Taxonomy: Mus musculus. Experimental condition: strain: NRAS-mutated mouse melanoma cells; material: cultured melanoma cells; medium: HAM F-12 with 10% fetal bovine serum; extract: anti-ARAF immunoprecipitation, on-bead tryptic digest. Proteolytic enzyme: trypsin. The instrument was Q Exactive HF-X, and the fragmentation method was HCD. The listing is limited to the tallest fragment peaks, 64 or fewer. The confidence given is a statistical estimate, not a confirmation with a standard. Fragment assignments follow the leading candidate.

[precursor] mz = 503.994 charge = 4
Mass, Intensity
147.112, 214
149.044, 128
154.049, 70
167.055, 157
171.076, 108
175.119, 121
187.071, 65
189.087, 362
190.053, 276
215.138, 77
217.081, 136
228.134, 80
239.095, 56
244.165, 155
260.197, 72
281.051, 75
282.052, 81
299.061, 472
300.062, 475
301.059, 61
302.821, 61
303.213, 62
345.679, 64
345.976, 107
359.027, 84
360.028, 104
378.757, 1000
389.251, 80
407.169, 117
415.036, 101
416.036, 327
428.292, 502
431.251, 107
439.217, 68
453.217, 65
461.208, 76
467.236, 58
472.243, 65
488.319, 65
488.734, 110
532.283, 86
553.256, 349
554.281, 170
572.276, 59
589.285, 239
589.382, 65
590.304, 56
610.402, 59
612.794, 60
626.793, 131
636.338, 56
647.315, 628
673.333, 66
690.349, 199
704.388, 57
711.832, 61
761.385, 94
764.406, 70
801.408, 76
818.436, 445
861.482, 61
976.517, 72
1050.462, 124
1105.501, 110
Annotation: 147.11 -> y_1 +K, 303.21 -> y_2 +R, 532.28 -> y_4 +ND, 690.35 -> y_6 +TG, 345.68 -> y_6²⁺, 761.39 -> y_7 +A, 453.22 -> b_7²⁺, 488.73 -> b_8²⁺ +A, 1105.50 -> b_9 +E, 553.26 -> b_9²⁺, 626.79 -> b_10²⁺ +F, 572.28 -> y_5-NH3
ID: GDYHRYLAEFATGNDRK [0.99]
Mods: none | Chemical formula: C88H129N27O28 | Calculated mass: 2011.9500 Da | Backbone bonds with an ion: 8 of 16 | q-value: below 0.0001 | Organism: Mus musculus | Measured neutral mass: 2011.947 Da